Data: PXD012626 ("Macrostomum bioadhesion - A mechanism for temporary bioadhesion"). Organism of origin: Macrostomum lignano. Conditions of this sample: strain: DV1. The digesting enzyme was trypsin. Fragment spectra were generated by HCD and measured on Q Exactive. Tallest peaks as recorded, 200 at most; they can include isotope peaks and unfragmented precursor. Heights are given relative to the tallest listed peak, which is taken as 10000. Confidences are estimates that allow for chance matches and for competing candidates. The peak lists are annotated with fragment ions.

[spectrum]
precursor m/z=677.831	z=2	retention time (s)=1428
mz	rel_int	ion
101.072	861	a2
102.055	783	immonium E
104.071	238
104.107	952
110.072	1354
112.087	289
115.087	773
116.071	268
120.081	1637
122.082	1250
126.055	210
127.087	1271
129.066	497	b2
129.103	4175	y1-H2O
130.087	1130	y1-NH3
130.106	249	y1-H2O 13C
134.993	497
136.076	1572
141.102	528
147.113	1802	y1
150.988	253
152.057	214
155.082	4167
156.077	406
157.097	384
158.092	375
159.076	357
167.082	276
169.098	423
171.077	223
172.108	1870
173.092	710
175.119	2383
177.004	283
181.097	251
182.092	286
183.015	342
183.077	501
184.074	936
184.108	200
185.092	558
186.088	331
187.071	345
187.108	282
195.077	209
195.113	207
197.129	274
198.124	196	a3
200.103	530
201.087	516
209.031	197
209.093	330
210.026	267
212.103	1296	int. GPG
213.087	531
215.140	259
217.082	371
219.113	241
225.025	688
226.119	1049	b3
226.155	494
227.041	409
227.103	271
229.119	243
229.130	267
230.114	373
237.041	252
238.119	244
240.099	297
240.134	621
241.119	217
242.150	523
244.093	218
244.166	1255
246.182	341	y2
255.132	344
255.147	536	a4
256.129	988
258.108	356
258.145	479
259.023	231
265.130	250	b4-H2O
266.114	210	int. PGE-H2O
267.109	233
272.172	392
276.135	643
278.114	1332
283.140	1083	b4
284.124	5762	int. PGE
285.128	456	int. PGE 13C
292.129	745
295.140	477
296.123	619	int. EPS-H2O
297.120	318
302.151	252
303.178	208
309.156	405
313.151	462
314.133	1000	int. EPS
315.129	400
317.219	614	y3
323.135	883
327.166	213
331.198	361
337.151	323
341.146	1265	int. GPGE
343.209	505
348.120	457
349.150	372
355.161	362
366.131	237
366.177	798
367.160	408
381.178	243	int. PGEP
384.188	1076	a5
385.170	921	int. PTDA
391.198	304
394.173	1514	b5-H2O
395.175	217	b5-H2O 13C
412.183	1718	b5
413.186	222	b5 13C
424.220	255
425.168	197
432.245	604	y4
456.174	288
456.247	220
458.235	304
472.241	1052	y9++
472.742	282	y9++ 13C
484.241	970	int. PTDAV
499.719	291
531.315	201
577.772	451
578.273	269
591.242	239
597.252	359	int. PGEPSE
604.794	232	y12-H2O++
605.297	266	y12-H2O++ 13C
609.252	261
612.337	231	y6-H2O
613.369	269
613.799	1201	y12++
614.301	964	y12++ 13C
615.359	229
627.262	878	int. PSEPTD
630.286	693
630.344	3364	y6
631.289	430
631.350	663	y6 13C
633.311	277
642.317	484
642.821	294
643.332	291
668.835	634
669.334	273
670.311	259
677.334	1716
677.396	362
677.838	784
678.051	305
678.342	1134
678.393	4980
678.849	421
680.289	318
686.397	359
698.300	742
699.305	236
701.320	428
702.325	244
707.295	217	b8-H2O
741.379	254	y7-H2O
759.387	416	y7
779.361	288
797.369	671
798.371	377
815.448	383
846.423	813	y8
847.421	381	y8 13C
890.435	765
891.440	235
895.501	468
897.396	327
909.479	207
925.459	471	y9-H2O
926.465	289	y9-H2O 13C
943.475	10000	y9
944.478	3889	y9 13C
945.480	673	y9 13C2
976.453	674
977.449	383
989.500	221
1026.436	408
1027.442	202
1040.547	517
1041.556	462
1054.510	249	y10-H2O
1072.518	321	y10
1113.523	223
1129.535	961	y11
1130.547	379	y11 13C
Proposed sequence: AGPGEPSEPTDAVK, almost certain, 99%
Modified residues: none | Chemical formula: C57H91N15O23 | Share of listed intensity explained: 44% | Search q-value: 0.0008 | Neutral mass: 1353.647 Da | Order not fixed by the main ion series: A1-G2, P9-T10